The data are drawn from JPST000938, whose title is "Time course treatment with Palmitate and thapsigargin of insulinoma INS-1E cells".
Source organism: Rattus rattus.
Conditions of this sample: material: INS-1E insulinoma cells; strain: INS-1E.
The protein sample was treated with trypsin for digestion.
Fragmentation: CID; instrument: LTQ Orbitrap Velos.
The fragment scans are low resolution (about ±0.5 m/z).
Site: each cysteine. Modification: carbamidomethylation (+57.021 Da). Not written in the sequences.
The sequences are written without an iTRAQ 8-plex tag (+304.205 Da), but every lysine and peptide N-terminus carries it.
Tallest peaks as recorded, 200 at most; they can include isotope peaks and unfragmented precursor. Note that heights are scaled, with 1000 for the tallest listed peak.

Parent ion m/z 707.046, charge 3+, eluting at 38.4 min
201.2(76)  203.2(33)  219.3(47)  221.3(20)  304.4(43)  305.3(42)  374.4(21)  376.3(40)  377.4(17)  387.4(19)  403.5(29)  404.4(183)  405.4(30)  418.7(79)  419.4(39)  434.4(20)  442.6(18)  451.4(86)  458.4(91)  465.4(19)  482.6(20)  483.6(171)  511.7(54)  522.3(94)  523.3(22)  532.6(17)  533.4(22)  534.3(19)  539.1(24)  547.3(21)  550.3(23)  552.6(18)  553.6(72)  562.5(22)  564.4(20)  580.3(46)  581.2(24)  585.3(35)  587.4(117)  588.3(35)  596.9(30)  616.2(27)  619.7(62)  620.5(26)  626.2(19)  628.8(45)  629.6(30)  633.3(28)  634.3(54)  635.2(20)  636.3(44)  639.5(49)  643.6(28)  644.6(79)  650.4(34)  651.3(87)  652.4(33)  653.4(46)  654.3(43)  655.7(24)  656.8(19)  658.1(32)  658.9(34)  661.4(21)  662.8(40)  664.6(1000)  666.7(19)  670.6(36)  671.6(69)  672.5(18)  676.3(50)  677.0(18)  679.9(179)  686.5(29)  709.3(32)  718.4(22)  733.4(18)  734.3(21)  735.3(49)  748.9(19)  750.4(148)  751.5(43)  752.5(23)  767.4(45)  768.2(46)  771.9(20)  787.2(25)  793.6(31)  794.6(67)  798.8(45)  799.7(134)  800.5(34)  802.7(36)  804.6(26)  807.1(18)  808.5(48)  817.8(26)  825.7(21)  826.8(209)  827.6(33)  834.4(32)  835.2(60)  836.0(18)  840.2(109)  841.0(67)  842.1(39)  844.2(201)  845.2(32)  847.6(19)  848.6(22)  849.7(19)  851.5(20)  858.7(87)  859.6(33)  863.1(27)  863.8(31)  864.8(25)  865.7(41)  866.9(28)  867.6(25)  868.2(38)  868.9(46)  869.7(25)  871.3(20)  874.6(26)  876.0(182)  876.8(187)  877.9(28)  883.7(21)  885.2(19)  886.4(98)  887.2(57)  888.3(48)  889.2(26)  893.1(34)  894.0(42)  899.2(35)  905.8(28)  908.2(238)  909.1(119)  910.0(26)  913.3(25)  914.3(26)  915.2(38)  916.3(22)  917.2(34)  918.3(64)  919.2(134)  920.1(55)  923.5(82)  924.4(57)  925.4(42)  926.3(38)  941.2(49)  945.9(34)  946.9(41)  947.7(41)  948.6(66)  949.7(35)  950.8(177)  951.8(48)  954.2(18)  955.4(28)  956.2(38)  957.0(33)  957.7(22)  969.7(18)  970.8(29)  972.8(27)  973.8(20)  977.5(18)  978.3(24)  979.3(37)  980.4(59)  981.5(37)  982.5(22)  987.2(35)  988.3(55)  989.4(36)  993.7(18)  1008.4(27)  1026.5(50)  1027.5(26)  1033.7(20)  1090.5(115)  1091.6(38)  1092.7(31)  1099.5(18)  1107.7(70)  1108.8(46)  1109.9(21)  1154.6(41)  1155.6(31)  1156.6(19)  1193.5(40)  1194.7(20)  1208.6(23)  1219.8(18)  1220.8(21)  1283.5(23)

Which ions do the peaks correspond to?
- 404.4: b1
- 405.4: b1 iso1
- 451.4: y3
- 483.6: b3 2+
- 522.3: y4
- 523.3: y4 iso1
- 651.3: y5
- 652.4: y5 iso1
- 750.4: y6
- 751.5: y6 iso1
- 799.7: b9 2+
- 858.7: y12 2+
- 1154.6: y10
- 1155.6: y10 iso1

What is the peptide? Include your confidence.
VKEGM[Oxidation]SIVEAM[Oxidation]ER
Estimated confidence: almost certain, 99%
Runners-up: none

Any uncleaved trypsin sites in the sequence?
The sequence shows 1: after K2.

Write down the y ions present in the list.
y3, y4, y5, y6, y10 and y12.

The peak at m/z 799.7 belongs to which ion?
m/z 799.7 represents b9 2+, namely the first 9 residues (VKEGMSIVE), charge 2+.

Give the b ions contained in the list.
b1, b3 and b9.